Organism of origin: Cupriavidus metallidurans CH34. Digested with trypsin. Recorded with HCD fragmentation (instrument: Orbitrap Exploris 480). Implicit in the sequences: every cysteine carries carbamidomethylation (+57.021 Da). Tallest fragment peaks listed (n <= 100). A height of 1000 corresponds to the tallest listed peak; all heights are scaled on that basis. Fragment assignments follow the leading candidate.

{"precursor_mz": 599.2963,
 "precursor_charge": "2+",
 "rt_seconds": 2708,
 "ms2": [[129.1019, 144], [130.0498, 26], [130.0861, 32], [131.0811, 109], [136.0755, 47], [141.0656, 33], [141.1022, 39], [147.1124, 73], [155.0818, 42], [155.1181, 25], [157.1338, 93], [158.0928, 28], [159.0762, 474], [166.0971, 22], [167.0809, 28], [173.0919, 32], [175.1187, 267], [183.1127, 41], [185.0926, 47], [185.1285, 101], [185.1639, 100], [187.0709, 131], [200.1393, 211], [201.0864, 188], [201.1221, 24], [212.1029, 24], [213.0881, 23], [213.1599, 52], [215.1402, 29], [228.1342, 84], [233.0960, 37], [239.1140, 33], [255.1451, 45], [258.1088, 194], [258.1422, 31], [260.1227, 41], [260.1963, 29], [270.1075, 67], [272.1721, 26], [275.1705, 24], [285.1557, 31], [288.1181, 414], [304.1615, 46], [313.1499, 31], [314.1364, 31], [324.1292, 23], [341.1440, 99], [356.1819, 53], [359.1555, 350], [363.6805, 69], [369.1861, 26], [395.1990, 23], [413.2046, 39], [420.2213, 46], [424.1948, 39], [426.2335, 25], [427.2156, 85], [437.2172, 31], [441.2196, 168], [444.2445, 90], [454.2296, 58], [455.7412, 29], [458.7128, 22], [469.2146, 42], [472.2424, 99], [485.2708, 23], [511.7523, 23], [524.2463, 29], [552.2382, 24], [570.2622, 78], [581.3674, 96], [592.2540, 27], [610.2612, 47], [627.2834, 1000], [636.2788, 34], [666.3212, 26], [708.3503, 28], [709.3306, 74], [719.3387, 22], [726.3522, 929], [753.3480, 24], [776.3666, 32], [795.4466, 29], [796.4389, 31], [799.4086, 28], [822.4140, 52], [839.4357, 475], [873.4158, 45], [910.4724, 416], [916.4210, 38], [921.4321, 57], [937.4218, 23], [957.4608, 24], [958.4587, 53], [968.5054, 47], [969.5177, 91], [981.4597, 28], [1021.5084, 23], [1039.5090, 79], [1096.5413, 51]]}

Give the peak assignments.
- 131.0811: a2
- 141.0656: b2-H2O
- 157.1338: AL-CO internal
- 158.0928: y1-NH3
- 159.0762: b2
- 173.0919: EA-CO internal
- 175.1187: y1
- 185.1285: AL internal
- 185.1639: LV-CO internal
- 187.0709: GE internal
- 201.0864: EA internal
- 213.1599: LV internal
- 258.1088: GEA internal
- 260.1227: a3
- 270.1075: b3-H2O
- 288.1181: b3
- 304.1615: y2
- 324.1292: GEH internal
- 341.1440: b4-H2O
- 359.1555: b4
- 363.6805: y6^2
- 420.2213: y7^2
- 424.1948: y3-NH3
- 441.2196: y3
- 444.2445: a5
- 454.2296: b5-H2O
- 455.7412: y8^2
- 472.2424: b5
- 511.7523: y9-NH3^2
- 570.2622: y4
- 610.2612: y5-NH3
- 627.2834: y5
- 709.3306: y6-NH3
- 726.3522: y6
- 822.4140: y7-NH3
- 839.4357: y7
- 910.4724: y8
- 1021.5084: y9-H2O
- 1039.5090: y9
- 1096.5413: y10

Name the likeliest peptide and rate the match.
1. TGEALVGEHER - 0.99